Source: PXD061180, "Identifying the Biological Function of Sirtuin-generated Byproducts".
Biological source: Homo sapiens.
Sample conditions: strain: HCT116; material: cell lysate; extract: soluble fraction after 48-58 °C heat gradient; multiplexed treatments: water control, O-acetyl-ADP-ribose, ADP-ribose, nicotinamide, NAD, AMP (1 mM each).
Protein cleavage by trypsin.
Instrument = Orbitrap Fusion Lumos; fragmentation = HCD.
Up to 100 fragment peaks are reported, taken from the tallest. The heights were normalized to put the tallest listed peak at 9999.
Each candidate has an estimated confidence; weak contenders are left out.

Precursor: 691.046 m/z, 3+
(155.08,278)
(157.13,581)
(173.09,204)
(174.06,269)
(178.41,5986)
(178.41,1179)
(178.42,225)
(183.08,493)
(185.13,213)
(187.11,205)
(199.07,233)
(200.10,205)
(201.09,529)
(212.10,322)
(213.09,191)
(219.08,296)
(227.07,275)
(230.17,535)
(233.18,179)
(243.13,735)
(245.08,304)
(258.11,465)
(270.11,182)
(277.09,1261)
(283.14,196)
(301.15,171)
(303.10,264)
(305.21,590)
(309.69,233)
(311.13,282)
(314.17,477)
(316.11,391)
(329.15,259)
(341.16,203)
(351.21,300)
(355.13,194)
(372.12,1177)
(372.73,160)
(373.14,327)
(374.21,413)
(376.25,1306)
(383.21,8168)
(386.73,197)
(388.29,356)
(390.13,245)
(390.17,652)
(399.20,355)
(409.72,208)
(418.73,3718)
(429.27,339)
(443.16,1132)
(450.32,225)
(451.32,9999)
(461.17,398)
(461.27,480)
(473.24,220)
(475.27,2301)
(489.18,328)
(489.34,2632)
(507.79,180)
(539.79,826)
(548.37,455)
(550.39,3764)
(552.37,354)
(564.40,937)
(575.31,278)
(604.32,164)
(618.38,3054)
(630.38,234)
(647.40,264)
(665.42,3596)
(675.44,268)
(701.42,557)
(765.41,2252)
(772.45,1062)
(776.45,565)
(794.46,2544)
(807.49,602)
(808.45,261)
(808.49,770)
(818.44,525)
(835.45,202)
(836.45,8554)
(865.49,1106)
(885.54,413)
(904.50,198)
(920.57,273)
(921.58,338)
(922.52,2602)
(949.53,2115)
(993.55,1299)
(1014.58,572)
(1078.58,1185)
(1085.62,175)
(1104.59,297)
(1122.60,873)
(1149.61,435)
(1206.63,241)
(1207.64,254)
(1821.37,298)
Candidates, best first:
1. [TMTpro]-ALEM[Oxidation]AIEAGAEDVK[TMTpro] (confident, 99%)
Modified residues: a TMTpro tag on the N-terminus, oxidation on M4 and a TMTpro tag on K14 | Intensity explained: 61% | Bonds covered: 13 of 13 | Source protein: Translational activator of cytochrome c oxidase 1 (TACO1, Q9BSH4) | Position in protein: 206-219 | Organism: Homo sapiens | Order taken from the database: none
Marked peaks: internal AI-CO at 157.13, internal EA-CO at 173.09, internal EA-H2O at 183.08, internal AI at 185.13, internal AGA at 200.10, internal EA at 201.09, internal M[Oxidation]A at 219.08, internal ED-H2O at 227.07, internal LE at 243.13, internal ED at 245.08, internal EAG at 258.11, internal EM[Oxidation] at 277.09, whole tag at 305.21, internal AIE at 314.17, internal AED at 316.11, internal EAGA at 329.15, internal GAED at 373.14, b1 at 376.25, internal LEM[Oxidation] at 390.17, y1 at 451.32, b2 at 489.34, y2 at 550.39, b3 at 618.38, y3-H2O at 647.40, y3 at 665.42, b4-CH4SO at 701.42, b4 at 765.41, b5-CH4SO at 772.45, y4-H2O at 776.45, y4 at 794.46, a5 at 808.45, b5-H2O at 818.44, b5 at 836.45, y5 at 865.49, b6-CH4SO at 885.54, y6-H2O at 904.50, y6 at 922.52, b6 at 949.53, y7 at 993.55, b7-CH4SO at 1014.58, b7 at 1078.58, b8-CH4SO at 1085.62, y8-H2O at 1104.59, y8 at 1122.60, b8 at 1149.61, b9 at 1206.63, b9 M+1 at 1207.64